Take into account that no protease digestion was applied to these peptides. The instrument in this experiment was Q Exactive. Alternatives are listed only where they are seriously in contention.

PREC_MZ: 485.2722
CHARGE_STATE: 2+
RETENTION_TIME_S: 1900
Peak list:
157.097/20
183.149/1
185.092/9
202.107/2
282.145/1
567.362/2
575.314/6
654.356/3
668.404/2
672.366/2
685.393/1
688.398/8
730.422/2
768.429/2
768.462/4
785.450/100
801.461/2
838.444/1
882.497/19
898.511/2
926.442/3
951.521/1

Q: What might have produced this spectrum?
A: SPPLARSEL (0.98)

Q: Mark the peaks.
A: y7 (785.450), a2 (157.097), y8 (882.497), b2 (185.092), y6 (688.398), y5 (575.314), PLARSE internal (654.356), y7-17 (768.429), b8 (838.444), b3 (282.145)

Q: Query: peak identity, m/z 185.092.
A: m/z 185.092: b2, the first 2 residues (SP), charge 1+.

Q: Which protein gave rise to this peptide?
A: Phospholipase D2 (PLD2, O14939), residues 888 to 896.